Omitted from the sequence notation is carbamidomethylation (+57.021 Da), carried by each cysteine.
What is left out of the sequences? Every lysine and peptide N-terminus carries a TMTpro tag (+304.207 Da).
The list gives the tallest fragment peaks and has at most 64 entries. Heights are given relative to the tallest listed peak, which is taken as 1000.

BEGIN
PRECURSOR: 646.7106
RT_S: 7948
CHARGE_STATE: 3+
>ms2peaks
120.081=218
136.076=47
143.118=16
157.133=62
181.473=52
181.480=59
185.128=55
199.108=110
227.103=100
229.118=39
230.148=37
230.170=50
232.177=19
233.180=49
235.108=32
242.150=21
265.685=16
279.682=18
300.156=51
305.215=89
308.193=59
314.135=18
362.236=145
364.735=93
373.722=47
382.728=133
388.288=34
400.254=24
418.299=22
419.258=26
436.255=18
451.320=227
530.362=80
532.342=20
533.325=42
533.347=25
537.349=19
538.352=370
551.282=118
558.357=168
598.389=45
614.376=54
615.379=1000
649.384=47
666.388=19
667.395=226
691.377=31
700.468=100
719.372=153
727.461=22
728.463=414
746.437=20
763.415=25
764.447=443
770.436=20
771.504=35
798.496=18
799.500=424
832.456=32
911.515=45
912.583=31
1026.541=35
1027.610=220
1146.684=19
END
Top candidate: GPVGLAIDFPESK
Conf.: 0.99
Mods: only the fixed ones
Formula: C77[13C]14H146N16[15N]4O25
Explained intensity: 79%
Bonds covered: 11 of 12
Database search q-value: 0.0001
Order taken from the database: P2-V3
Matched peaks: y1 451.320 | y2 538.352 | y3 667.395 | y4 764.447 | y4^2+ 382.728 | y5 911.515 | y6 1026.541 | b1 362.236 | b3 558.357 | b4 615.379 | b5 728.463 | b6 799.500 | b7 912.583 | b8 1027.610 | y3-H2O 649.384 | y4-H2O 746.437 | y4-H2O^2+ 373.722 | a3 530.362 | a5 700.468 | a6 771.504 | internal-LA-CO 157.133 | internal-LA 185.128 | internal-PE-CO 199.108 | internal-PE 227.103 | internal-ID 229.118 | internal-GLA 242.150 | internal-AID 300.156 | internal-PES 314.135 | imm. F 120.081 | cleaved tag 305.215

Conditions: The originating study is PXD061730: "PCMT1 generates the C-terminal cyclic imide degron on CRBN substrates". Organisms in this study: Homo sapiens and Mus musculus. Sample conditions: run type: fraction series; material: hippocampus; tmt channels: wild type and Crbn knockout mice (4 each); fraction: 14. The peptides result from digestion with trypsin. Tandem mass spectra were obtained on Orbitrap Eclipse by means of HCD fragmentation.